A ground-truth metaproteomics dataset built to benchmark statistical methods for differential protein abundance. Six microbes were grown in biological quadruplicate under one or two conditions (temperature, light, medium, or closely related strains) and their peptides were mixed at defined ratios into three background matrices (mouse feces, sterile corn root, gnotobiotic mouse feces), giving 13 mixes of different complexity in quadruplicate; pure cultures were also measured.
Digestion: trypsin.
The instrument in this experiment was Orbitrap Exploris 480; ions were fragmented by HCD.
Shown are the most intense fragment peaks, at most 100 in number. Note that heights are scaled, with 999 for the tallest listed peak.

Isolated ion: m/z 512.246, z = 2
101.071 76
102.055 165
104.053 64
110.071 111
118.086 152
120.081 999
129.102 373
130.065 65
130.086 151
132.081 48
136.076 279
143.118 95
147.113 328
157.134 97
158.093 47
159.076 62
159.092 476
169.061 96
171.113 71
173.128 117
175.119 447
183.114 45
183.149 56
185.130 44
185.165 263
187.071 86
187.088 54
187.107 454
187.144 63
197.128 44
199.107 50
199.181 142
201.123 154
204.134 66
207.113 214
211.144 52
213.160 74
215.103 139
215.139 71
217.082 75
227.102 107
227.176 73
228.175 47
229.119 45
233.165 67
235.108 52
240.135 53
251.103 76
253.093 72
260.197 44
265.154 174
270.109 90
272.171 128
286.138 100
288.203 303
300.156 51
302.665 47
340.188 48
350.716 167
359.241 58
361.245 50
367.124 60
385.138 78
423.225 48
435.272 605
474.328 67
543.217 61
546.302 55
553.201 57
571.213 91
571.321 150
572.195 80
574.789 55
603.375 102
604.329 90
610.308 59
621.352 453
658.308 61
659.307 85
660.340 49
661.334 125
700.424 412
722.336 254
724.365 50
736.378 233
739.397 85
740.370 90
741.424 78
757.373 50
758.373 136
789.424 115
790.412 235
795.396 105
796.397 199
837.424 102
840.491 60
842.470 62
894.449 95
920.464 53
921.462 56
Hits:
#1 EGTDWFIR (confidence 0.99)
Mods: none; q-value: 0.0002; Measured neutral mass: 1022.477 Da; Order taken from the database: none
Explained peaks:
102.055 → a1
120.081 → imm F
158.093 → y1-NH3
159.076 → a2
159.092 → imm W
169.061 → b2-H2O
175.119 → y1
187.071 → b2
270.109 → b3-H2O
288.203 → y2
302.665 → y4-NH3(2+)
385.138 → b4-H2O
435.272 → y3
571.213 → b5-H2O
604.329 → y4-NH3
621.352 → y4
736.378 → y5
837.424 → y6
894.449 → y7
Another precursor seems to contribute: VKDYTDLPEITLK [z=3] - y1 147.113, y2 260.197, y3 361.245, y4 474.328, y5 603.375, y6 700.424, b6 722.336